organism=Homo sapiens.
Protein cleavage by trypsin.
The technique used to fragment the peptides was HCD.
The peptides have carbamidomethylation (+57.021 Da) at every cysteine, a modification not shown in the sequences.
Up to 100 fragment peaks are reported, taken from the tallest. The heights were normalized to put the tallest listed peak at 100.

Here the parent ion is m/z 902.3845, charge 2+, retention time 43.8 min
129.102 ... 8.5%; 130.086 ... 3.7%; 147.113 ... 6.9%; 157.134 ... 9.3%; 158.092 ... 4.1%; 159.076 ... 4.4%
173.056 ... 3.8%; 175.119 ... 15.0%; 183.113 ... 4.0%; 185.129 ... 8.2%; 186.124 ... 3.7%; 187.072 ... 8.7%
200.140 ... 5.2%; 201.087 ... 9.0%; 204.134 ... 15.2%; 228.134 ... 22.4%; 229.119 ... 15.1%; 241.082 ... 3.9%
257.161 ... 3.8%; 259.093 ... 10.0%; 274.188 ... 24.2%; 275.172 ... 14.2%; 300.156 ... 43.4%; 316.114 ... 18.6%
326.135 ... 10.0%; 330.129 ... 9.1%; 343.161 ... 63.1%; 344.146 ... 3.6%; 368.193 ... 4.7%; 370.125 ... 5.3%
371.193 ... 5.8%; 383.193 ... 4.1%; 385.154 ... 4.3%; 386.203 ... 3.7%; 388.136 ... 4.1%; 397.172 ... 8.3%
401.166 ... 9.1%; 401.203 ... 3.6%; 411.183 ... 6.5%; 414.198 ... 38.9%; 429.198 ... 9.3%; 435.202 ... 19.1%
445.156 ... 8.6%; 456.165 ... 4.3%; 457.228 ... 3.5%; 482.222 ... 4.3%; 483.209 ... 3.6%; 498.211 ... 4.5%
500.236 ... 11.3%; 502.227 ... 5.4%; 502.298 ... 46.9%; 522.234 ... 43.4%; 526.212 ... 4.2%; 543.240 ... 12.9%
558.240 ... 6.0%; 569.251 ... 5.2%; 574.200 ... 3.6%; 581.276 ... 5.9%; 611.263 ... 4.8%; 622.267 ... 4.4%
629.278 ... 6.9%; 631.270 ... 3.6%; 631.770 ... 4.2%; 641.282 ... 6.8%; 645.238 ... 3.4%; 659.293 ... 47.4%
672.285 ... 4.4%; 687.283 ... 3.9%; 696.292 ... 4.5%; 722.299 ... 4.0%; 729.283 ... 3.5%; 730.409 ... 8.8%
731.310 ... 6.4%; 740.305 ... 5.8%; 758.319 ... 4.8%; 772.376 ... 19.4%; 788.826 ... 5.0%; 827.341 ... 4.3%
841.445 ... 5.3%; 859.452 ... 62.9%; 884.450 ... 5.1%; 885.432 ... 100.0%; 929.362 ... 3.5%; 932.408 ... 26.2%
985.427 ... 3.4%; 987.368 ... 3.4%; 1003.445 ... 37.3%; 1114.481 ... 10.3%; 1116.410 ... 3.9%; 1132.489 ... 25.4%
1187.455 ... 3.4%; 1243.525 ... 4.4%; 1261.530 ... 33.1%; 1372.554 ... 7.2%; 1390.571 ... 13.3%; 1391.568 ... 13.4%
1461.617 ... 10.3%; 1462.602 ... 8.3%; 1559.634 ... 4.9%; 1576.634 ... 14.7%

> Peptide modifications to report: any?
Yes, list carbamylation on the N-terminus.

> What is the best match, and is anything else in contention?
(+43.01)-ALDAEEEACLHSCAGK 99%

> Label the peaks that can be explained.
129.102 y1-H2O, 130.086 y1-NH3, 147.113 y1, 159.076 internal DA-CO, 186.124 y2-H2O, 187.072 internal DA, 200.140 a2, 201.087 internal AE, 204.134 y2, 228.134 b2, 229.119 internal LD, 241.082 internal EE-H2O, 257.161 y3-H2O, 259.093 internal EE, 275.172 y3, 300.156 internal LDA, 316.114 internal DAE, 330.129 internal AEE, 343.161 b3, 370.125 internal EEE-H2O, 386.203 a4, 388.136 internal EEE, 411.183 internal CLH, 414.198 b4, 429.198 internal LDAE, 435.202 y4, 445.156 internal DAEE, 456.165 internal HSCA, 498.211 internal CLHS, 502.227 y9++, 522.234 y5, 543.240 b5, 622.267 y11-H2O++, 631.270 y11++, 631.770 y11++ isotope, 641.282 y6-H2O, 659.293 y6, 672.285 b6, 687.283 y12-NH3++, 722.299 y13-H2O++, 731.310 y13++, 772.376 y7, 788.826 y14++, 932.408 y8, 985.427 y9-H2O, 1003.445 y9, 1114.481 y10-H2O, 1132.489 y10, 1243.525 y11-H2O, 1261.530 y11, 1372.554 y12-H2O, 1390.571 y12, 1391.568 y12 isotope, 1461.617 y13, 1576.634 y14